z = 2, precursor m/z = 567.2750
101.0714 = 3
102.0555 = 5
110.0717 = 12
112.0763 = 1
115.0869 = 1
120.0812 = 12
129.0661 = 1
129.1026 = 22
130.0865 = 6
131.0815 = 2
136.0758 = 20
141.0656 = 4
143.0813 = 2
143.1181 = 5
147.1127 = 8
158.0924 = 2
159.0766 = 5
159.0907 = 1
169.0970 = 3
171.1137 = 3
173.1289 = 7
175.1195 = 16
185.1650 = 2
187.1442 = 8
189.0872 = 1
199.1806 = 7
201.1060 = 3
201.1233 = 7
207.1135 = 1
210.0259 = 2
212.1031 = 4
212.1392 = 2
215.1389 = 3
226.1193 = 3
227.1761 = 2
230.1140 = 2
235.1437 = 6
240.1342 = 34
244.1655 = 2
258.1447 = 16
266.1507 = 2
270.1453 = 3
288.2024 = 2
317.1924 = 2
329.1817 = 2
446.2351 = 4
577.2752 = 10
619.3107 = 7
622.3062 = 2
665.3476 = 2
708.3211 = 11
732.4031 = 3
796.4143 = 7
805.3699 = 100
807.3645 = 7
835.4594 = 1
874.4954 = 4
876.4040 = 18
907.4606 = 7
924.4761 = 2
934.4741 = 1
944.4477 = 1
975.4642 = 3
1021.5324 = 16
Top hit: GTVAPMMEAAR
Estimated confidence: firm, 99%
Alternatives: nothing close
PTMs: none | Error: -1.3 ppm | Protein: 1-acyl-sn-glycerol-3-phosphate acyltransferase protein, putative (Tb11.01.6800, Q381S0) | Protein's organism: Trypanosoma brucei | Order not fixed by the main ion series: G1-T2
Fragment annotation:
101.0714 = 3 <none>
102.0555 = 5 <imm E>
110.0717 = 12 <none>
112.0763 = 1 <none>
115.0869 = 1 <AA-CO internal>
120.0812 = 12 <none>
129.0661 = 1 <none>
129.1026 = 22 <none>
130.0865 = 6 <none>
131.0815 = 2 <a2>
136.0758 = 20 <none>
141.0656 = 4 <b2-H2O>
143.0813 = 2 <AA internal>
143.1181 = 5 <VA-CO internal>
147.1127 = 8 <none>
158.0924 = 2 <y1-NH3>
159.0766 = 5 <b2>
159.0907 = 1 <none>
169.0970 = 3 <AP internal>
171.1137 = 3 <VA internal>
173.1289 = 7 <TV-CO internal>
175.1195 = 16 <y1>
185.1650 = 2 <none>
187.1442 = 8 <none>
189.0872 = 1 <none>
199.1806 = 7 <none>
201.1060 = 3 <none>
201.1233 = 7 <TV internal>
207.1135 = 1 <none>
210.0259 = 2 <none>
212.1031 = 4 <none>
212.1392 = 2 <none>
215.1389 = 3 <none>
226.1193 = 3 <none>
227.1761 = 2 <none>
230.1140 = 2 <none>
235.1437 = 6 <none>
240.1342 = 34 <b3-H2O>
244.1655 = 2 <none>
258.1447 = 16 <b3>
266.1507 = 2 <none>
270.1453 = 3 <none>
288.2024 = 2 <none>
317.1924 = 2 <y3>
329.1817 = 2 <b4>
446.2351 = 4 <y4>
577.2752 = 10 <y5>
619.3107 = 7 <none>
622.3062 = 2 <none>
665.3476 = 2 <none>
708.3211 = 11 <y6>
732.4031 = 3 <none>
796.4143 = 7 <none>
805.3699 = 100 <y7>
807.3645 = 7 <none>
835.4594 = 1 <none>
874.4954 = 4 <none>
876.4040 = 18 <y8>
907.4606 = 7 <none>
924.4761 = 2 <none>
934.4741 = 1 <none>
944.4477 = 1 <none>
975.4642 = 3 <y9>
1021.5324 = 16 <none>

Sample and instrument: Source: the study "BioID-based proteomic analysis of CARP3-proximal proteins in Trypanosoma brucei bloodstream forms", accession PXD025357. In terms of species, the sample is from Trypanosoma brucei. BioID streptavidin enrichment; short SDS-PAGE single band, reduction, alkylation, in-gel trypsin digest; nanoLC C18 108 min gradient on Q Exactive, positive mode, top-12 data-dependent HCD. Recorded for this sample: material: cells; time: bloodstream form. Protein digestion was performed with trypsin. The instrument was Q Exactive. The software merged each recognised isotope cluster into one peak at charge 1.